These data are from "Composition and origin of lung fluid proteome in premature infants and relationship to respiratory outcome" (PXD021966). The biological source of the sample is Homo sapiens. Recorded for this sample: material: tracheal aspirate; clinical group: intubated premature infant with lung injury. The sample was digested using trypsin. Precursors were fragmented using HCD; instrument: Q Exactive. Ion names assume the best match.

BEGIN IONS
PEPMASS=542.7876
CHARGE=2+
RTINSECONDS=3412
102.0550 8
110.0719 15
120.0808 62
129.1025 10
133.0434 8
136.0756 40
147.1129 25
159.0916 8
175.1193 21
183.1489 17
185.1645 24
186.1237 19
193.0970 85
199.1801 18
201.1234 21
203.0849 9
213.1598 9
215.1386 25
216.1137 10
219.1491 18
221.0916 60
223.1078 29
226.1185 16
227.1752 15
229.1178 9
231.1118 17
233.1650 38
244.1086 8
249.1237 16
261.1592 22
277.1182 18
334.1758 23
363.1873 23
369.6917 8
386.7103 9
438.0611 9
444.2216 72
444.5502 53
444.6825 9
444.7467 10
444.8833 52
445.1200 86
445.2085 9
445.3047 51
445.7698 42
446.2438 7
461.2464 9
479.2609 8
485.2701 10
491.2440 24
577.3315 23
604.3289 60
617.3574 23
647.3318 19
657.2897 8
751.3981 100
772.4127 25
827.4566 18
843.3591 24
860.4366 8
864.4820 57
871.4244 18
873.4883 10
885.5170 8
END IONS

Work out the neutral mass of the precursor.
Multiplying (m/z − 1.00728) by 2 gives a neutral mass of 1083.561 Da.

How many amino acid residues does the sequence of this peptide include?
9 residues in total.

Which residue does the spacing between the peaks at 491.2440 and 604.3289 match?
Observed 113.0849, residue mass 113.0841, matched to leucine or isoleucine (L/I).

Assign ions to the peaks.
y1 +K at 147.1129, y3 +TD at 363.1873, y4 +Q at 491.2440, y5 +I at 604.3289, y6 +F at 751.3981, y7 +L at 864.4820, b2 +GY at 221.0916, b3 +L at 334.1758, y1-H2O at 129.1025, a2 at 193.0970, imm(F) at 120.0808, imm(Y) at 136.0756

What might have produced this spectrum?
GYLFIQTDK
Probability: 0.99

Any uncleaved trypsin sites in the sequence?
Zero missed sites.

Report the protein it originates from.
Complement C3 (C3, P01024), residues 128 to 136; the same sequence is also encoded elsewhere (other genes: 1).

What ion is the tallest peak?
The peak at m/z 751.3981 is assigned to y6, which represents the last 6 residues (FIQTDK), charge 1+.

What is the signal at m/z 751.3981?
Identity of m/z 751.3981: y6 - the last 6 residues (FIQTDK), charge 1+.